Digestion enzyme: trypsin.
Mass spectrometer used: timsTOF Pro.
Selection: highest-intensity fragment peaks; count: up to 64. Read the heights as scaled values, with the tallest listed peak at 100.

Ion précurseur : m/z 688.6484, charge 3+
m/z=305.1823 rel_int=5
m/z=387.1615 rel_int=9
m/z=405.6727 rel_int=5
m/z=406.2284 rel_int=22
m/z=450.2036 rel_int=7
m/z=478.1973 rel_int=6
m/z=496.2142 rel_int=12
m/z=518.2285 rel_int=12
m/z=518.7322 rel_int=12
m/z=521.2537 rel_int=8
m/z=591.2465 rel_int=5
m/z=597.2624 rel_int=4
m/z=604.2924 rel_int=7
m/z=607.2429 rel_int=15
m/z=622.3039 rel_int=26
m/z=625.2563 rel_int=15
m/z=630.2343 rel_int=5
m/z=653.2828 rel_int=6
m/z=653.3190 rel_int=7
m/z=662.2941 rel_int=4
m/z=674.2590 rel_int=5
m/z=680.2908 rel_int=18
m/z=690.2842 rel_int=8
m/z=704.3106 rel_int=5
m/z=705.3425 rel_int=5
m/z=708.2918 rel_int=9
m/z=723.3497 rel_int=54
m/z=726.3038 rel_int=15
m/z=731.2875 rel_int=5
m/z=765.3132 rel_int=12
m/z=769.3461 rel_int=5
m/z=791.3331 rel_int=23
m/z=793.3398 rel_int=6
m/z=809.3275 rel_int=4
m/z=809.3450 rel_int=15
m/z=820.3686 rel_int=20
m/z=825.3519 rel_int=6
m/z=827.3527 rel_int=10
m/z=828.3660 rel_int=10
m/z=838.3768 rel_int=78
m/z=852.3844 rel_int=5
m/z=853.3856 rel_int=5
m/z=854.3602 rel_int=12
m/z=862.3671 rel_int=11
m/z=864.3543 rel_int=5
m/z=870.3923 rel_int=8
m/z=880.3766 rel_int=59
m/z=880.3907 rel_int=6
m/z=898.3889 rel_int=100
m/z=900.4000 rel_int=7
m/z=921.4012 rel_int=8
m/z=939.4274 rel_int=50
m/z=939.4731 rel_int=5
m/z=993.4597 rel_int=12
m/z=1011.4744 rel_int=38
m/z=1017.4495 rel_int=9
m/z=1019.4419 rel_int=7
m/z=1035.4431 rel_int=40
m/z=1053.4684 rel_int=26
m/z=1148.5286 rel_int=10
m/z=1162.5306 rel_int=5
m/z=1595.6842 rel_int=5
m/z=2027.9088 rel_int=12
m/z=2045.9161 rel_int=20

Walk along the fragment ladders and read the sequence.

Given a precursor m/z of 688.6484 and a charge of 3+, the neutral mass equals 2062.923 Da.

Series: y; read from: C-terminus; start: water plus a proton (19.018):
y 305.1823: +286.1645 = residues not identified by this step
y 406.2284: +101.0461 = T
y 521.2537: +115.0253 = D
y 622.3039: +101.0502 = T
y 723.3497: +101.0458 = T
y 838.3768: +115.0271 = D
y 939.4274: +101.0506 = T
y 1053.4684: +114.0410 = N
Whole peptide (MH+) minus the last y ion: 1010.46 = residues not identified by this step

The b-ion series, read from the N-terminus, with a start of 1.007 (one proton):
b 496.2142: +495.2069 = residues not identified by this step
b 625.2563: +129.0421 = E
b 726.3038: +101.0475 = T
b 827.3527: +101.0489 = T
b 898.3889: +71.0362 = A
b 1011.4744: +113.0855 = L/I

That gives [495.2069 Da]ETTALNTDTTDT[286.1645 Da]; these steps do not settle the rest. Each L may be isoleucine.

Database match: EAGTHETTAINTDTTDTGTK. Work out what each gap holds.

Gap 495.2069 -> EAGTH (495.208)
Gap 286.1645 -> GTK (286.164)
Total: 2062.929 Da calculated, 2062.923 Da from the precursor.

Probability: 99%
Identified fragments: 305.1823 -> y3, 406.2284 -> y4, 521.2537 -> y5, 622.3039 -> y6, 723.3497 -> y7, 838.3768 -> y8, 939.4274 -> y9, 1053.4684 -> y10, 496.2142 -> b5, 625.2563 -> b6, 726.3038 -> b7, 827.3527 -> b8, 898.3889 -> b9, 1011.4744 -> b10, 880.3907 -> b17^2+, 604.2924 -> y6-H2O, 705.3425 -> y7-H2O, 820.3686 -> y8-H2O, 518.2285 -> y10-H2O^2+, 607.2429 -> b6-H2O, 708.2918 -> b7-H2O, 809.3450 -> b8-H2O, 880.3766 -> b9-H2O, 993.4597 -> b10-H2O, 662.2941 -> b13-H2O^2+, 597.2624 -> a6, 870.3923 -> a9, 518.7322 -> y10-H2O^2+ M+1